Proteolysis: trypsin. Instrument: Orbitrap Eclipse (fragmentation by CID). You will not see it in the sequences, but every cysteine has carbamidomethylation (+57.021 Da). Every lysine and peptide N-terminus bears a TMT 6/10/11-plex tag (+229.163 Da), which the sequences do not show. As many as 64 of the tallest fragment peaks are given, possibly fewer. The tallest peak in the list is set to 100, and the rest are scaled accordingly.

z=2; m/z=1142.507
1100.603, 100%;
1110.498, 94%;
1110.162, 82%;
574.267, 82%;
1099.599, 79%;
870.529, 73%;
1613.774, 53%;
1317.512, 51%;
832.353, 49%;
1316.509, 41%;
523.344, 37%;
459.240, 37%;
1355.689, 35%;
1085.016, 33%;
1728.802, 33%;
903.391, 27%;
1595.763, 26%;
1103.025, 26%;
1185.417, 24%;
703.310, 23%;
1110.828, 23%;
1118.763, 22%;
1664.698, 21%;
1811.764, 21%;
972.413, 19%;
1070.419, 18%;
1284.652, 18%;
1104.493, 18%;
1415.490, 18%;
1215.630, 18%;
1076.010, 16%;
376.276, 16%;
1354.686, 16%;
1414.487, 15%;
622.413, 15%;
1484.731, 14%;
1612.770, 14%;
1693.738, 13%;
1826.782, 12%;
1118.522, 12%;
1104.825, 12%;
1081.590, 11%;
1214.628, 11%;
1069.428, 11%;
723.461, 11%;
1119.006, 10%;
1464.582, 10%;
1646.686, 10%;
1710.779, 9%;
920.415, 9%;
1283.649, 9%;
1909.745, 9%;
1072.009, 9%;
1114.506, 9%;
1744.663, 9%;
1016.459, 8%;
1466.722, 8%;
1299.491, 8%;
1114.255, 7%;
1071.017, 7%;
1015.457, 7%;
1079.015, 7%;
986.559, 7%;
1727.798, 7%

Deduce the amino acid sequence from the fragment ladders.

The precursor ion (m/z 1142.507, charge 2+) has a neutral mass of 2282.999 Da.

y series, read from the C-terminus, beginning at water plus a proton (19.018):
y1 376.276: +357.258 = K(+229.16)
y2 523.344: +147.068 = F
y3 622.413: +99.069 = V
y4 723.461: +101.048 = T
y5 870.529: +147.068 = F
y? 1099.599: +229.070 = possibly D + N (order not shown)
y? 1214.628: +115.029 = D
From the final y ion to the whole peptide (MH+): 1069.38 = a gap, left open

b fragments, read from the N-terminus, starting with one proton (1.007):
b2 459.240: +458.233 = possibly D + N, after taking off the terminal +229.16 (order not shown)
b3 574.267: +115.027 = D
b4 703.310: +129.043 = E
b5 832.353: +129.043 = E
b6 903.391: +71.038 = A
b? 1185.417: +282.026 = a gap, left open
b? 1414.487: +229.070 = possibly D + N (order not shown)

Between the cleavages of b 903.391 and y 1214.628, by the precursor mass: 167.00 = S(+79.97)

Partial sequence: <gap 458.233>DEEAS(+79.97)D<gap 229.070>FTVFK.

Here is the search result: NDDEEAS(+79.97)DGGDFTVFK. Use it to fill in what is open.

458.233: (+229.16)-ND, 458.233 by calculation
229.070: GGD, 229.070 by calculation
Total: 2282.999 Da calculated, 2282.999 Da from the precursor.

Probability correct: 99%
Fragment annotation:
- 376.28: y1
- 459.24: b2
- 523.34: y2
- 574.27: b3
- 622.41: y3
- 703.31: b4
- 723.46: y4
- 832.35: b5
- 870.53: y5
- 903.39: b6
- 972.41: b7-H3PO4
- 1081.59: y8-H2O
- 1099.60: y8
- 1100.60: y8 isotope
- 1185.42: b8
- 1214.63: y9
- 1283.65: y10-H3PO4
- 1316.51: b11-H3PO4
- 1317.51: b11-H3PO4 isotope
- 1354.69: y11-H3PO4
- 1414.49: b11
- 1415.49: b11 isotope
- 1612.77: y13-H3PO4
- 1727.80: y14-H3PO4